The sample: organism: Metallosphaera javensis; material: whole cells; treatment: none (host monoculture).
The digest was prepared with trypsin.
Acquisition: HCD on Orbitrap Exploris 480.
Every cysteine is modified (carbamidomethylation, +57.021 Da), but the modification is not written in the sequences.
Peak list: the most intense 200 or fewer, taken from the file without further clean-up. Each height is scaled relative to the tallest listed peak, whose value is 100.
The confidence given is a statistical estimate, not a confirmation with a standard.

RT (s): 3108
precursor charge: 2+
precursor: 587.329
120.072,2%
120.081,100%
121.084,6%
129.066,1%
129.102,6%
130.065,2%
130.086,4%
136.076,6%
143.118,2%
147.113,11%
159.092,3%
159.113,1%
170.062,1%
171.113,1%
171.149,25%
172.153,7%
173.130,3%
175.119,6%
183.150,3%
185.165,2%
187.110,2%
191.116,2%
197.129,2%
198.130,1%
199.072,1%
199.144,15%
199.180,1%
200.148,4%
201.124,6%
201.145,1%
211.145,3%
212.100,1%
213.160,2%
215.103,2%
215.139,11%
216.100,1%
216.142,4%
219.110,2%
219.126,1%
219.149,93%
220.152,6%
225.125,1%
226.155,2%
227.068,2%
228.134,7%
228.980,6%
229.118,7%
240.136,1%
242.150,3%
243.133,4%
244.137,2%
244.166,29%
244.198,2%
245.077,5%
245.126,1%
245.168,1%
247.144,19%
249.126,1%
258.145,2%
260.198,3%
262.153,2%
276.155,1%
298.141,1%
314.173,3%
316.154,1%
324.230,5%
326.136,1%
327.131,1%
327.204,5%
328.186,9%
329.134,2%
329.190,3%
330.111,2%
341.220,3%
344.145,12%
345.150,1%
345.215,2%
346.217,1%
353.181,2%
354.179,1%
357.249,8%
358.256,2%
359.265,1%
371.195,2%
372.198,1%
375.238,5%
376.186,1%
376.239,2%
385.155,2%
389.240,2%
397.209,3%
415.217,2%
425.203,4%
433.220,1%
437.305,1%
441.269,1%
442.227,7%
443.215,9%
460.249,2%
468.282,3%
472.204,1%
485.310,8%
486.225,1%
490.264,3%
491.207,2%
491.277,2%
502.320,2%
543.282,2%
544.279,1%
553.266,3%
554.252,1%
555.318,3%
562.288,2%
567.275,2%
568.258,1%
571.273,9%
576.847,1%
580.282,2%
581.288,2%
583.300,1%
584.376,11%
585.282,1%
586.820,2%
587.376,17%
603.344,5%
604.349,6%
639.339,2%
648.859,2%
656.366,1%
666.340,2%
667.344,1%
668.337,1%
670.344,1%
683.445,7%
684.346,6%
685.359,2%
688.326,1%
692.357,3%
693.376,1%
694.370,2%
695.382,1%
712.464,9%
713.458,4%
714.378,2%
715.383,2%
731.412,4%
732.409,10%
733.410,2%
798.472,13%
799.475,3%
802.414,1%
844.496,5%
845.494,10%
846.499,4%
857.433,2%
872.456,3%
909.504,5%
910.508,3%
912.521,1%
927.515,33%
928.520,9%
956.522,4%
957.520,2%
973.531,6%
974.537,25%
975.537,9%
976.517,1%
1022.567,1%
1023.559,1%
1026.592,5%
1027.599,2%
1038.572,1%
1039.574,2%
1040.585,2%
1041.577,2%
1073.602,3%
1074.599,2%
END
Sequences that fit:
1) FVEDVVQLPK, probability 0.99
PTMs: none; Elemental formula: C55H88N12O16; Monoisotopic mass: 1172.6441 Da; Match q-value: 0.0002; Precursor neutral mass: 1172.643 Da; Order taken from the database: none
Fragment ions:
imm F 120.08
imm F M+1 121.08
y1-H2O 129.10
y1-NH3 130.09
y1 147.11
VV-CO internal 171.15
VV-CO internal M+1 172.15
LP-CO internal 183.15
DV-CO internal 187.11
VV internal 199.14
VV internal M+1 200.15
VE-CO internal 201.12
LP internal 211.15
DV internal 215.10
a2 219.15
a2 M+1 220.15
y2-H2O 226.16
ED-H2O internal 227.07
VQ internal 228.13
VE internal 229.12
QL internal 242.15
y2 244.17
ED internal 245.08
b2 247.14
DVV internal 314.17
VED-H2O internal 326.14
VVQ internal 327.20
VQL internal 341.22
VED internal 344.15
VED internal M+1 345.15
y3 357.25
y3 M+1 358.26
b3 376.19
DVVQ internal 442.23
VEDV internal 443.22
y4-NH3 468.28
y4 485.31
y5 584.38
y6 683.45
y7 798.47
y7 M+1 799.48
y8-H2O 909.50
y8-H2O M+1 910.51
y8 927.52
y8 M+1 928.52
y9 1026.59
y9 M+1 1027.60